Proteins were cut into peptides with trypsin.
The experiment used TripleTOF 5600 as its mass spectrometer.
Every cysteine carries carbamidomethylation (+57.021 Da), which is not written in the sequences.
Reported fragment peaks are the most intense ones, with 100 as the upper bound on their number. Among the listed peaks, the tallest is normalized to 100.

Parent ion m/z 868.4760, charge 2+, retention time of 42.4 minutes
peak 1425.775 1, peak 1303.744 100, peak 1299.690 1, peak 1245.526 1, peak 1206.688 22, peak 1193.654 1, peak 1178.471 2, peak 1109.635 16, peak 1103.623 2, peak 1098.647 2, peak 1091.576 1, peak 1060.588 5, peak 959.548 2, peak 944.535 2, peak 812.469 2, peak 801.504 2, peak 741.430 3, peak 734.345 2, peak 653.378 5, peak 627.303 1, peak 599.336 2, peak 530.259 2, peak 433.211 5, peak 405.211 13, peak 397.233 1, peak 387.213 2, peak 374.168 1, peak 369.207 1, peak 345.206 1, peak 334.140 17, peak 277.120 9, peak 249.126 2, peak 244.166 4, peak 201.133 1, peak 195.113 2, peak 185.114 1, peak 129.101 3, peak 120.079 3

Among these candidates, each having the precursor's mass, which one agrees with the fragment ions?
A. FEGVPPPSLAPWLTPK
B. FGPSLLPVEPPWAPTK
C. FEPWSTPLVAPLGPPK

Final answer: A, FEGVPPPSLAPWLTPK.

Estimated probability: 0.99
Peak assignments: immonium F 120.079; y1-H2O 129.101; internal-PP 195.113; y2 244.166; a2 249.126; b2 277.120; b3 334.140; a4 405.211; b4 433.211; b5 530.259; y6 741.430; y7 812.469; y10 1109.635; y11 1206.688; y12 1303.744